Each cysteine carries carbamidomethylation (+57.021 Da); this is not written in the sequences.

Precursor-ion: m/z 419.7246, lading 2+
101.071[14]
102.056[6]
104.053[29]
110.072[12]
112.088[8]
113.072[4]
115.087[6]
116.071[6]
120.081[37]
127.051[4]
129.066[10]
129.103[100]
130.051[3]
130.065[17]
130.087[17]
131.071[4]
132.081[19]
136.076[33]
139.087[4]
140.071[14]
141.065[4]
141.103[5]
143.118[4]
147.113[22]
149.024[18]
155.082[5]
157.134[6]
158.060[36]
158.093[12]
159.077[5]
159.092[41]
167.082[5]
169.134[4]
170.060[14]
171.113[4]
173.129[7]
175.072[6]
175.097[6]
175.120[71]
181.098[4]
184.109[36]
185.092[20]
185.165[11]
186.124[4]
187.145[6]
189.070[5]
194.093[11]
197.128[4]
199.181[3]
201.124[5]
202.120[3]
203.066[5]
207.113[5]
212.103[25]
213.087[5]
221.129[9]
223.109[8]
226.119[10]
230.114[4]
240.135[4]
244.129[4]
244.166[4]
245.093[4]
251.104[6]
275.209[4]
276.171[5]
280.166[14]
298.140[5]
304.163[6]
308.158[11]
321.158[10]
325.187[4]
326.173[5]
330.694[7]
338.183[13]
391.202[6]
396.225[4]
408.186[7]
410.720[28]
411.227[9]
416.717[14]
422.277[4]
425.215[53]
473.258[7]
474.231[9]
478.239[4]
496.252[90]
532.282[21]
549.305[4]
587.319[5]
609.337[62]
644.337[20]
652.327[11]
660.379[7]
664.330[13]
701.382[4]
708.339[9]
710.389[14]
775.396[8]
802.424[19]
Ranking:
1. QTLASYR (high)
PTMs: none
Molecular formula: C36H59N11O12
Monoisotopic mass: 837.4345 Da
Intensity explained: 36%
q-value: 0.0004
Protein's organism: Homo sapiens
Neutral mass: 837.435 Da
Order not shown by the fragments: none
Annotated peaks: y1 175.120; y2 338.183; y3 425.215; y4 496.252; y5 609.337; y6 710.389; b2 230.114; b6 664.330; y1-NH3 158.093; y2-NH3 321.158; y3-NH3 408.186; y4-H2O 478.239; b2-H2O 212.103; b2-NH3 213.087; b3-H2O 325.187; b3-NH3 326.173; b4-H2O 396.225; a1 101.071; a2 202.120; p-H2O²⁺ 410.720; Imm-R-NH3 112.088; Imm-Y 136.076

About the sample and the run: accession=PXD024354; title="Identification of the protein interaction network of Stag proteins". Taxon: Homo sapiens. Conditions of this sample: strain: HCT116 RAD21-mAID-mClover OsTIR1; material: chromatin-bound protein immunoprecipitate. The proteins underwent trypsin digestion. Acquired on Q Exactive. Peaks come from MaxQuant's processed lists, in which most multiply charged fragments are given as 1+.